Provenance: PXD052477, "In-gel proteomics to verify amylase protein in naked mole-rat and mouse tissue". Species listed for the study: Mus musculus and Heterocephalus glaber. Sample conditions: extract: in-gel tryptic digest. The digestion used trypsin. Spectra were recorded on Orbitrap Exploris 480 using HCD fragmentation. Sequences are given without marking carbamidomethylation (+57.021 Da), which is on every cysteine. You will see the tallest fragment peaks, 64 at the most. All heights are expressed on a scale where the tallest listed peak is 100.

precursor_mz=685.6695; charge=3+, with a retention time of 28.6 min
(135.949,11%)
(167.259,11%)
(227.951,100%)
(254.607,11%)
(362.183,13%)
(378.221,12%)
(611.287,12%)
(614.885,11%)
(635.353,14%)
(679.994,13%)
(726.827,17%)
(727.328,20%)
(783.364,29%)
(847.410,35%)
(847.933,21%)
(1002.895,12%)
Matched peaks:
635.35 → y5
726.83 → y12 2+
783.36 → y13 2+
847.41 → y14 2+
362.18 → b3
679.99 → parent-NH3 3+
727.33 → y12 2+ iso1
Possible sequences:
1. [Gln->pyro-Glu]-QIHKLNRDDDSDLYSPR - fairly high
Monoisotopic mass: 2053.9817 Da
Precursor error: +2.4 ppm
Explained intensity: 41%
Cleavages seen: 4 of 16
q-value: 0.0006
Protein: Sorbin and SH3 domain-containing protein 1 isoform X1 (Sorbs1, A0AAX6QQG0)
Organism: Heterocephalus glaber
Neutral mass: 2053.987 Da
Order not fixed by the main ion series: Q1-H3, N6-D12, L13-R17